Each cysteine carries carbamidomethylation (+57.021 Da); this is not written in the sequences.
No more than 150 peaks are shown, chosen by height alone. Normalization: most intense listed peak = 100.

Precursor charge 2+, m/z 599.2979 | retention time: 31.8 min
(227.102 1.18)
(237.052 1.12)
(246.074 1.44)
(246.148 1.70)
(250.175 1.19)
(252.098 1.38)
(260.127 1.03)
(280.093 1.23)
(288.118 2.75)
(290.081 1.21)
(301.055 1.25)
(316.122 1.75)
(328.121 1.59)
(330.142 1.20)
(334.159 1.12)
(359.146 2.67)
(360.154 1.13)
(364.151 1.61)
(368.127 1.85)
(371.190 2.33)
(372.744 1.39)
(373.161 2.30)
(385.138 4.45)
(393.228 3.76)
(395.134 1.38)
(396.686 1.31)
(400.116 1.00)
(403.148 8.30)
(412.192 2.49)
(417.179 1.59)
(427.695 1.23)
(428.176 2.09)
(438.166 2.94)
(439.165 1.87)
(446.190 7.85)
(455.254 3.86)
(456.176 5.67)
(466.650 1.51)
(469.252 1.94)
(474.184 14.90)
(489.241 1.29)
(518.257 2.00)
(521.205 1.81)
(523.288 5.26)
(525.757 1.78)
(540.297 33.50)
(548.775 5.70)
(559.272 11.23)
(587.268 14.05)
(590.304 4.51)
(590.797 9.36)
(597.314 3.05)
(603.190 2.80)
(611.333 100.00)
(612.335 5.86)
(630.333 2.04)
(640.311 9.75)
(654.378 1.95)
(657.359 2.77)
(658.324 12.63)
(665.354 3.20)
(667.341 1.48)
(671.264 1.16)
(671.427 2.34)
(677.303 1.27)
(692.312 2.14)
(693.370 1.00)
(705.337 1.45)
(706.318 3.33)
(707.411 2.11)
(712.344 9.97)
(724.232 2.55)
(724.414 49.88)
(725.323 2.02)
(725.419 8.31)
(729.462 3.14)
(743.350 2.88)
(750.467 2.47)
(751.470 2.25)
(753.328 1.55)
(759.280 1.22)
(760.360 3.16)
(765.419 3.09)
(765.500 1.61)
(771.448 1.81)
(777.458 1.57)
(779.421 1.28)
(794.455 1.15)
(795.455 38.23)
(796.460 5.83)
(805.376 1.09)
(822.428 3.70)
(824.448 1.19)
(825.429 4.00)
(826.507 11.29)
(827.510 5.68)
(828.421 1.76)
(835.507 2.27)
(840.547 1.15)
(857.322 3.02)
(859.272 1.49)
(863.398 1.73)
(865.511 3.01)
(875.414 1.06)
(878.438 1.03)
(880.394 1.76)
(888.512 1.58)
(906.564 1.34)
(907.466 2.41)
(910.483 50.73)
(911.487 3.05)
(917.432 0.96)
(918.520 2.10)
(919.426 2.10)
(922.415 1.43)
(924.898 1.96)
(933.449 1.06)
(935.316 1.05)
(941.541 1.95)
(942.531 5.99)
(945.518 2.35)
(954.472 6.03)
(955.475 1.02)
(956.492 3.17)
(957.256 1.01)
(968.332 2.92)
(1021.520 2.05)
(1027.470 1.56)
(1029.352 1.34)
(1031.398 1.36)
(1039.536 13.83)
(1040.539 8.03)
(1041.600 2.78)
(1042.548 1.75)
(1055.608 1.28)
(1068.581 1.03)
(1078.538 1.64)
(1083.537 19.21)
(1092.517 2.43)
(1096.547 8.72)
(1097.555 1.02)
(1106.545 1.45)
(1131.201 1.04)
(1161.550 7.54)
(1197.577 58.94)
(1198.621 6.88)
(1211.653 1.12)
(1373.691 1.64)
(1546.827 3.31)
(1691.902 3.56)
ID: TGEDAIAFFAR
ID confidence: 99%
Other possibilities: -
Formula: C54H80N14O17; Monoisotopic mass: 1196.5826 Da; Precursor mass error: -1.1 ppm; Backbone bonds with an ion: 8 of 10
Identified fragments:
260.13 a3
288.12 b3
385.14 b4-18
393.23 y3
403.15 b4
446.19 a5
456.18 b5-18
474.18 b5
540.30 y4
548.78 y10(2+)
559.27 a6
587.27 b6
590.30 p-18(2+)
590.80 p-17(2+)
611.33 y5
612.34 y5 M+1
724.41 y6
725.42 y6 M+1
795.46 y7
796.46 y7 M+1
805.38 b8
910.48 y8
911.49 y8 M+1
1021.52 y9-18
1039.54 y9
1040.54 y9 M+1
1078.54 y10-18
1096.55 y10
1097.56 y10 M+1

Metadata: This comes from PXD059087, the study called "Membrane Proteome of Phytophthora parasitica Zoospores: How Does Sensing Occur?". The biological material was derived from Phytophthora nicotianae. Conditions of this sample: material: zoospore flagella membrane fraction; time: zoospore stage; medium: V8 liquid medium, then 2% water agar for 7 days, zoospores released in water; extract: membrane-enriched (Mem-PER), SDS-PAGE gel band in-gel tryptic digest. Enzyme: trypsin. Run on timsTOF Pro.